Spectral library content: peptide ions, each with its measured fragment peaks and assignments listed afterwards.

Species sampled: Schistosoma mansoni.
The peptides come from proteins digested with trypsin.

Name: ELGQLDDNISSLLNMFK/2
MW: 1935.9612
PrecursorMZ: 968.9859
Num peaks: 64
133.043 49
136.076 460
140.641 49
143.082 58
143.118 119
147.112 394 y1
155.081 64
159.091 180
169.060 85
171.112 76
173.128 73
175.119 210
183.149 140
185.128 78
186.087 784
197.128 332
199.180 137
201.123 371
211.144 138
215.139 628 a2
218.150 98
225.122 350 b2-H2O
228.134 183
229.117 84
233.163 88
240.098 83
242.148 363
243.133 317 b2
244.094 78
245.075 131
254.149 245
261.124 87
261.157 103
270.145 119
274.121 72
294.181 231 y2
295.140 101
297.157 87
299.170 740 int(LGQ)
317.182 117
332.159 105
367.236 100
397.168 105
410.202 131 b4-H2O
425.221 227 y3
437.292 116
458.186 153 int(LDDN)
539.263 381 y4
548.754 109
652.356 208 y5
745.423 137
765.426 124 y6
798.356 147
852.470 197 y7
853.455 119
866.310 137
939.499 999 y8
983.499 140
1037.377 148
1069.508 244
1096.781 163
1396.666 540 y12
1510.778 173
1775.907 142
Match confidence: 99%